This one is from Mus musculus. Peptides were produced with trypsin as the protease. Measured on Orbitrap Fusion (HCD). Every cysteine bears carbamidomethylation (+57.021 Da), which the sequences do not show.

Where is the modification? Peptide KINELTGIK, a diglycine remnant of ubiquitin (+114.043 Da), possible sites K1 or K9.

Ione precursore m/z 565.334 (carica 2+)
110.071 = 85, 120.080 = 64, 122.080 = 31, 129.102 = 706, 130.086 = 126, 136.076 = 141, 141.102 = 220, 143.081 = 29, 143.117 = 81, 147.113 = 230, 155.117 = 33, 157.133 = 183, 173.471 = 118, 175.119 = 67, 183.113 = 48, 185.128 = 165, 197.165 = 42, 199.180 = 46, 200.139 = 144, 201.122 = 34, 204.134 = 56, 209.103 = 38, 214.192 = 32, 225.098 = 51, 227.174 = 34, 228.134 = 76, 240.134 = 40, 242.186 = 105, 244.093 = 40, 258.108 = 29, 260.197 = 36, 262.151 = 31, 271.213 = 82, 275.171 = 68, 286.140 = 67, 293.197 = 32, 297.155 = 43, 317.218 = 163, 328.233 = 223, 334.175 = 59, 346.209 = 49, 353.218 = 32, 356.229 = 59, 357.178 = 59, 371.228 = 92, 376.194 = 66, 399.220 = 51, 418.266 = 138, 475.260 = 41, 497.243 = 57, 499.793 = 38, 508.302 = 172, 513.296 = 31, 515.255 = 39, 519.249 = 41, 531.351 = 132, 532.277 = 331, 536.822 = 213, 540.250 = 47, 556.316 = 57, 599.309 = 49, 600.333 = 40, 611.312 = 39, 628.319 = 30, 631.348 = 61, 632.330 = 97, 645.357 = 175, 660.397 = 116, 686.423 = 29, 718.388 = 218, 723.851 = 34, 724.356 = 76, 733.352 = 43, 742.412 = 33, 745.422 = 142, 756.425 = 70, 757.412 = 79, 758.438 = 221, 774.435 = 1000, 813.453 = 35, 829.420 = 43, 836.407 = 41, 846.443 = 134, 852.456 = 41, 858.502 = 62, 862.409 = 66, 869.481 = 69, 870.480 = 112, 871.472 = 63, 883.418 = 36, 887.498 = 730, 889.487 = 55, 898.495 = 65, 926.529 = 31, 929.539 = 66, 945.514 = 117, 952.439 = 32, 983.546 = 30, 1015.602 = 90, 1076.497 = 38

The modified site is K1, giving K[+114.0429]INELTGIK. y1 at 147.113, y3 at 317.218 and y4 at 418.266: consistent with K1, not with K9.

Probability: 99%
Fragment matches:
y1-H2O	129.10
y1-NH3	130.09
y1	147.11
y4-NH3++	201.12
y2-H2O	242.19
y2	260.20
y3	317.22
a2	328.23
b2	356.23
internal INE	357.18
y4	418.27
y5	531.35
b4	599.31
y6	660.40
y7-H2O	756.43
y7-NH3	757.41
y7	774.44
b6	813.45
b7-H2O	852.46
b7	870.48
b8	983.55